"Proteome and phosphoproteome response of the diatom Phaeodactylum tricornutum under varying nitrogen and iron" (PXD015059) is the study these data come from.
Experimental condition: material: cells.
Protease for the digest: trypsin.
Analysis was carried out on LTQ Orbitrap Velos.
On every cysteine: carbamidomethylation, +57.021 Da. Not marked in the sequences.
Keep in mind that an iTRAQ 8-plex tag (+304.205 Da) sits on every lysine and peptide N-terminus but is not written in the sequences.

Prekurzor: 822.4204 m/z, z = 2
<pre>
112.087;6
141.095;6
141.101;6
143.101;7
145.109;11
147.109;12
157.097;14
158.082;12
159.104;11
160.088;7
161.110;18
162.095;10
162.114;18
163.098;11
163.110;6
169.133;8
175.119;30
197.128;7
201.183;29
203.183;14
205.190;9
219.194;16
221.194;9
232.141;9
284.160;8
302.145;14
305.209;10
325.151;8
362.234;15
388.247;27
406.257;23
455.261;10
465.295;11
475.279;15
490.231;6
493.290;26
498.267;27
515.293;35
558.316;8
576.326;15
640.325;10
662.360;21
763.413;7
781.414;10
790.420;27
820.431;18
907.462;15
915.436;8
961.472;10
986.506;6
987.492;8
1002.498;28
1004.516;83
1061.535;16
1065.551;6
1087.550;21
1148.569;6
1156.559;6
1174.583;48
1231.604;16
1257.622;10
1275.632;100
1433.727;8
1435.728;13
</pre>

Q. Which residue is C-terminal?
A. R, that is, arginine.

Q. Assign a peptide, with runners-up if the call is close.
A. {"TSM[Oxidation]PSGTFPVSGR": "near certain, 99%"}

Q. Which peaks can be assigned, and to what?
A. imm(R-NH3) = 112.09, y1+ = 175.12, y2+ = 232.14, int. PVS = 284.16, y3-NH3+ = 302.15, b1+ = 406.26, a2+ = 465.30, b2-H2O+ = 475.28, int. PSGTF = 490.23, b2+ = 493.29, y5-NH3+ = 498.27, y5+ = 515.29, b3-CH4SO+ = 576.33, b3+ = 640.33, y6+ = 662.36, y7+ = 763.41, precursor-CH4SO++ = 790.42, y8+ = 820.43, y9+ = 907.46, y10-H2O+ = 986.51, y10-NH3+ = 987.49, y10+ = 1004.52, b8-CH4SO+ = 1065.55, y11-CH4SO+ = 1087.55, y12-CH4SO+ = 1174.58